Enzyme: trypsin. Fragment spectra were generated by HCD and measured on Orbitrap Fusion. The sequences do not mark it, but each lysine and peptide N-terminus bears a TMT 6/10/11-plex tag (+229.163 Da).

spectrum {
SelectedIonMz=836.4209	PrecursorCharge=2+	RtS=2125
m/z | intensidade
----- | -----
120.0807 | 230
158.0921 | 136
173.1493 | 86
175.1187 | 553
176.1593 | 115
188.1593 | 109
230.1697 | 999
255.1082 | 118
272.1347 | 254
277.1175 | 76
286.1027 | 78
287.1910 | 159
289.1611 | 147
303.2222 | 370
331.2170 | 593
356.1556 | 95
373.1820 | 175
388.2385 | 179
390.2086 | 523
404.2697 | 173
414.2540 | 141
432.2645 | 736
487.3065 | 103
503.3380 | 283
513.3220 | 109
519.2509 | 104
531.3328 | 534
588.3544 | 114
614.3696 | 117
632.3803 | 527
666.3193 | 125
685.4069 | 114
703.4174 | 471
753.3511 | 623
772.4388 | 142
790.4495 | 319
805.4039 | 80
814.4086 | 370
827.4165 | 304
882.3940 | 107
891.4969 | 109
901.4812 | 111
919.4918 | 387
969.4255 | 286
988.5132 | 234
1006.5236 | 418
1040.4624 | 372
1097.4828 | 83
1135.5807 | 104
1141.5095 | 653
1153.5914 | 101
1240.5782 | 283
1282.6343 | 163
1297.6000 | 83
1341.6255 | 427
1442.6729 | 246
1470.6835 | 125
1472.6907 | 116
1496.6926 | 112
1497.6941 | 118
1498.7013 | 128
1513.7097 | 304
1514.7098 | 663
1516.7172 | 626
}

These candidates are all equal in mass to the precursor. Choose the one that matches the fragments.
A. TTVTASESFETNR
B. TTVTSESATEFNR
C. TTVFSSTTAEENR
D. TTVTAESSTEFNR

Answer: A, TTVTASESFETNR. Ion types: b and y; matched: 22 for A, 12 for B, 8 for C and 16 for D.

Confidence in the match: very strong
Interpreted peaks: [(175.1187, "y1"), (289.1611, "y2"), (390.2086, "y3"), (519.2509, "y4"), (666.3193, "y5"), (753.3511, "y6"), (882.3940, "y7"), (969.4255, "y8"), (1040.4624, "y9"), (1141.5095, "y10"), (1240.5782, "y11"), (1341.6255, "y12"), (331.2170, "b1"), (432.2645, "b2"), (531.3328, "b3"), (632.3803, "b4"), (703.4174, "b5"), (790.4495, "b6"), (919.4918, "b7"), (1006.5236, "b8"), (1153.5914, "b9"), (1282.6343, "b10"), (158.0921, "y1-NH3"), (272.1347, "y2-NH3"), (373.1820, "y3-NH3"), (414.2540, "b2-H2O"), (513.3220, "b3-H2O"), (614.3696, "b4-H2O"), (685.4069, "b5-H2O"), (772.4388, "b6-H2O"), (901.4812, "b7-H2O"), (988.5132, "b8-H2O"), (1135.5807, "b9-H2O"), (303.2222, "a1"), (404.2697, "a2"), (503.3380, "a3"), (891.4969, "a7"), (827.4165, "precursor-H2O 2+"), (277.1175, "FE internal"), (120.0807, "Imm-F"), (230.1697, "cleaved tag")]